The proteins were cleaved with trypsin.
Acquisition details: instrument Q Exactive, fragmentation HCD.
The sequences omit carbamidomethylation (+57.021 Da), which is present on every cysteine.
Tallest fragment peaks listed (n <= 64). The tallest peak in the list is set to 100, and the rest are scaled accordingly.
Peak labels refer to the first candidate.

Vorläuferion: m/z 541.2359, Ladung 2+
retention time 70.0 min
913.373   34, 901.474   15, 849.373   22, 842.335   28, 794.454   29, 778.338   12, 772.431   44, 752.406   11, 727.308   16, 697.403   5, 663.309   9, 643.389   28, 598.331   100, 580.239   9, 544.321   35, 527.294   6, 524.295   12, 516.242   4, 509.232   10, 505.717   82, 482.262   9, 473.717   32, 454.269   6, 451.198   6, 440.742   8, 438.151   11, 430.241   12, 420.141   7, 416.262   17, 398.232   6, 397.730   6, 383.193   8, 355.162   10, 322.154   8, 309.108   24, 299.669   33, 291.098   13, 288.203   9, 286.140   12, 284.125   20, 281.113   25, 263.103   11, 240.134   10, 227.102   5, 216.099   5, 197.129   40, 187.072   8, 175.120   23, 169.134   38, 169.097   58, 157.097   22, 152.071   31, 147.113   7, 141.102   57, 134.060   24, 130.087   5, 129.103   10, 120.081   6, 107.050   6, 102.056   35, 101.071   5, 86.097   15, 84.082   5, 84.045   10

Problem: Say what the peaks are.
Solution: 84.045 immonium E-18, 102.056 immonium E, 120.081 immonium F, 141.102 a2, 169.097 b2, 175.120 y1, 240.134 b3, 284.125 PAD internal, 322.154 y2, 355.162 b4, 451.198 y3, 473.717 y8-64^2, 505.717 y8^2, 509.232 prec-64^2, 516.242 y4-64, 580.239 y4, 663.309 y5-64, 727.308 y5, 778.338 y6-64, 842.335 y6, 849.373 y7-64, 913.373 y7

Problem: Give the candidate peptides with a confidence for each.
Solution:
* APADFEEM[+15.9949]R (prob. 99%)
Apparently also in the isolation window: VGEPVPAPASR (2+, m/z 540.30): 157.097 b2, 286.140 b3, 383.193 b4, 430.241 y4, 482.262 b5, 598.331 y6, 697.403 y7, 794.454 y8